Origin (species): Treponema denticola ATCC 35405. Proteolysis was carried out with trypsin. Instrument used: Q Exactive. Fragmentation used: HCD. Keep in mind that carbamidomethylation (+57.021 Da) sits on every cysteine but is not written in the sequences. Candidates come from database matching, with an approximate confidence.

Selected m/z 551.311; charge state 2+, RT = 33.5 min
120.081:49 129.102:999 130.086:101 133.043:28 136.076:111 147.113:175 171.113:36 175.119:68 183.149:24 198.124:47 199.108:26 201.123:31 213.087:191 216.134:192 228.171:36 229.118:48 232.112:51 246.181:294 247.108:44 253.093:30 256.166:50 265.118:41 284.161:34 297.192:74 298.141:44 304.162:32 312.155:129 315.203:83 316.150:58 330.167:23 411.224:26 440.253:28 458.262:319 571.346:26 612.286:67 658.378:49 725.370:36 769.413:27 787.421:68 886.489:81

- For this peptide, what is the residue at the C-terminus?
  Lysine, symbol K.

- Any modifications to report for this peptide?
  No, nothing to report.

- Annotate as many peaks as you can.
  y1 (147.113) | y2 (246.181) | y4 (458.262) | y5 (571.346) | y6 (658.378) | y7 (787.421) | y8 (886.489) | b2 (216.134) | b3 (315.203) | y1-H2O (129.102) | y1-NH3 (130.086) | y2-H2O (228.171) | y4-H2O (440.253) | y7-H2O (769.413) | b2-H2O (198.124) | b2-NH3 (199.108) | b3-H2O (297.192) | internal SL (201.123) | internal PD (213.087) | internal VE (229.118) | internal VES-H2O (298.141) | internal PDV (312.155) | internal VES (316.150) | internal ESL (330.167)

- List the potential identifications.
  #1 SKVESLPDVK (99%)

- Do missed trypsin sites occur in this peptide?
  Missed cleavages: 1; C-terminal to K2.

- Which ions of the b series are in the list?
  b2 and b3.

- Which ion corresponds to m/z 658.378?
  It is y6 at m/z 658.378: the last 6 residues (SLPDVK), charge 1+.